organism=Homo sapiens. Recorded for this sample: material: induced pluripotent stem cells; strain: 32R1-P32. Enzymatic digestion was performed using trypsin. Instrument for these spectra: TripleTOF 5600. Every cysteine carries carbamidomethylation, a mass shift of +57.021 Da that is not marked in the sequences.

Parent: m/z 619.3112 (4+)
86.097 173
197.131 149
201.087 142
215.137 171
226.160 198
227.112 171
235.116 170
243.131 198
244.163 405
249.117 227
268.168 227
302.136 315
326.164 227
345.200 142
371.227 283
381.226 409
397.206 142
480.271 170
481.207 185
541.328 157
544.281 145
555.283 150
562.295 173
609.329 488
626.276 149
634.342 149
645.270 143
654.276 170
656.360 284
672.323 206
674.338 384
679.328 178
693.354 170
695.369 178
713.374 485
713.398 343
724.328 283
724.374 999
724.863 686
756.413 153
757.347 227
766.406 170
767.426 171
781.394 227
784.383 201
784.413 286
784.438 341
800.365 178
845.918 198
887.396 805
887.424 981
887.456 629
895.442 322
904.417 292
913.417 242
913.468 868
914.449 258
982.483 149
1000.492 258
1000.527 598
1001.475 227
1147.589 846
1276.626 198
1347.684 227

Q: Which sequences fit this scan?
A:
1. KIEIGDGAELTAEFLYDEVHPK: confident

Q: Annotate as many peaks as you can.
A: 244.163 (y(2)); 381.226 (y(3)); 609.329 (y(5)); 724.374 (y(6)); 887.424 (y(7)); 1000.527 (y(8)); 1147.589 (y(9)); 1276.626 (y(10)); 1347.684 (y(11)); 674.338 (y(11)++); 724.863 (y(12)++); 781.394 (y(13)++); 845.918 (y(14)++); 371.227 (b(3)); 541.328 (b(5)); 656.360 (b(6)); 713.374 (b(7)); 784.413 (b(8)); 913.468 (b(9)); 982.483 (y(8)-H2O); 695.369 (b(7)-H2O); 766.406 (b(8)-H2O); 895.442 (b(9)-H2O); 201.087 (int(AE)); 215.137 (int(LT)); 243.131 (int(IE)); 302.136 (int(TAE)); 481.207 (int(DEVH)); 86.097 (Imm-L/I)

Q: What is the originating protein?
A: Twinfilin-2 (TWF2, Q6IBS0), residues 294 to 315.

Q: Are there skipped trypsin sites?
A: Yes; the enzyme missed 1, after K1.

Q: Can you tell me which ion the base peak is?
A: The signal at m/z 724.374 corresponds to y(6), namely the last 6 residues (DEVHPK), charge 1+.